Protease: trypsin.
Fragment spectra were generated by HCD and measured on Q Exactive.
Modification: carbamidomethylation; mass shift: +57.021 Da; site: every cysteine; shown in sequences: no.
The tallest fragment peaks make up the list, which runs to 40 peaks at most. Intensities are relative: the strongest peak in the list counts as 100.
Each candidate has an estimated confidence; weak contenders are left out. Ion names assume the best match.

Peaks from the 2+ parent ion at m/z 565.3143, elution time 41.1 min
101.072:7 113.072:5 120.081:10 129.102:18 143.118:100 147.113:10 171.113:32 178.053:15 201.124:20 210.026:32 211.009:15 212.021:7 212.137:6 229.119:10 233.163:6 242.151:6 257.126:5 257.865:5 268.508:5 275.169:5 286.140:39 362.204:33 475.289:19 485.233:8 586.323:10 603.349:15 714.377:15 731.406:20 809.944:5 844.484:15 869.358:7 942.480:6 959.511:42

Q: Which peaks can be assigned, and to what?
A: 101.072 (immonium Q); 129.102 (y1-H2O); 143.118 (a2); 147.113 (y1); 171.113 (b2); 201.124 (internal-IS); 229.119 (internal-ID); 242.151 (internal-LQ); 257.126 (internal-QQ); 275.169 (y2); 286.140 (b3); 362.204 (y3); 475.289 (y4); 485.233 (internal-DLQQ); 586.323 (y5-NH3); 603.349 (y5); 714.377 (y6-NH3); 731.406 (y6); 844.484 (y7); 942.480 (y8-NH3); 959.511 (y8)

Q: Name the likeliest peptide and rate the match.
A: GIDLQQISQK
ID confidence: high, 99%

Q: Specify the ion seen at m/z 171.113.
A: That's b2 at m/z 171.113, in other words the first 2 residues (GI), charge 1+.